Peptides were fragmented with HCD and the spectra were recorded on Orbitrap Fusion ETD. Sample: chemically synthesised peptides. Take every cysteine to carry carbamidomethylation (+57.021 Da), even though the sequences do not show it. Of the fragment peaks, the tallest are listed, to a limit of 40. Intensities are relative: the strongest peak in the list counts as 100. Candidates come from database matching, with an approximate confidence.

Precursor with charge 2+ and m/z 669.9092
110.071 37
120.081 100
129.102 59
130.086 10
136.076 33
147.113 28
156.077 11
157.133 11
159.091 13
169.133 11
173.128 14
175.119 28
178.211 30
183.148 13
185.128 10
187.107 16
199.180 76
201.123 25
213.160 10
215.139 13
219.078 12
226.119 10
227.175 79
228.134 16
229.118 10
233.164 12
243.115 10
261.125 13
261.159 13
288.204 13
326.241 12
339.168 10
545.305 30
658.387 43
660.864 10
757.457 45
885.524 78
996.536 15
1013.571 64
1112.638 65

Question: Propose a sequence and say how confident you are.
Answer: LIVQQVLQELR
Probability: 99%

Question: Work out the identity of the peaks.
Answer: 175.119 (y1 +R) | 288.204 (y2 +L) | 545.305 (y4 +QE) | 658.387 (y5 +L) | 757.457 (y6 +V) | 885.524 (y7 +Q) | 1013.571 (y8 +Q) | 1112.638 (y9 +V) | 227.175 (b2 +LI) | 326.241 (b3 +V) | 996.536 (y8-NH3) | 199.180 (a2) | 213.160 (int(IV)) | 228.134 (int(VQ))

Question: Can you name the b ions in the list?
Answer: b2 and b3.

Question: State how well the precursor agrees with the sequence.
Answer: Theory gives m/z 669.9088; the error is then +0.6 ppm.

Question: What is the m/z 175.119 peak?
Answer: The peak at m/z 175.119 belongs to y1, i.e. the last residue (R), charge 1+.